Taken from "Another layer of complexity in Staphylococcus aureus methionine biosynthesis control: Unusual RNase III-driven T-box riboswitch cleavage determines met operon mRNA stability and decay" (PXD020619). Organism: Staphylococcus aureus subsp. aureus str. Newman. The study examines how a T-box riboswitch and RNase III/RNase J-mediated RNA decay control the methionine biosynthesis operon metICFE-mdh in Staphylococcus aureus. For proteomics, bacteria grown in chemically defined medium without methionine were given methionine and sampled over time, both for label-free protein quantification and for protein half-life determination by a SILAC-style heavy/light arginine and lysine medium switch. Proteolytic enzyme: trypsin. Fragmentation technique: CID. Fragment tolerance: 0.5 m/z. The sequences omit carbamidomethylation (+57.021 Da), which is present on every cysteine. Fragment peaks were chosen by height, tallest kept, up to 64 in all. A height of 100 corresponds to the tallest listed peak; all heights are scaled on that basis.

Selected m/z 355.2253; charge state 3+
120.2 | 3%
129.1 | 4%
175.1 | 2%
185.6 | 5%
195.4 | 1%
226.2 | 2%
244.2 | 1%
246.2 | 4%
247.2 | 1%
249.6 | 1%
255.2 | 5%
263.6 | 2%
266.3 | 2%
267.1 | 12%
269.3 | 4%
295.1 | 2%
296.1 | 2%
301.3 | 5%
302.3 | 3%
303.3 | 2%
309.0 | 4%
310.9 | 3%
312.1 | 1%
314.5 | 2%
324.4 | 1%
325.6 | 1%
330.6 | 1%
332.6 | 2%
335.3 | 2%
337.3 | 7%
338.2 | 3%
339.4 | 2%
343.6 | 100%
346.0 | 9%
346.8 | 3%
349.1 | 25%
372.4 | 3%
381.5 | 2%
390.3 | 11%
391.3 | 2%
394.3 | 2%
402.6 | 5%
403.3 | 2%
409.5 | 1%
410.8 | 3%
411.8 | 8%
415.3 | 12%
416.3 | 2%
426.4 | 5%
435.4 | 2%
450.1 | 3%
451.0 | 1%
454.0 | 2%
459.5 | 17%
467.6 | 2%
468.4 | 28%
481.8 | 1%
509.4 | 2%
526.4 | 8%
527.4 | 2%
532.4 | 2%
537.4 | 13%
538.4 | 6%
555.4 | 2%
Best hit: KLALEHKPK 99%
Mods: none; Precursor error: -0.8 ppm; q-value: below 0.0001; Observed mass: 1062.654 Da; Residues the ladder does not order: L2-L4, K7-K9
Marked peaks:
255.2 → y4++
372.4 → y3
426.4 → b4
459.5 → b8++ or y8-H2O++
468.4 → y8++
537.4 → b5-H2O
538.4 → b5-H2O 13C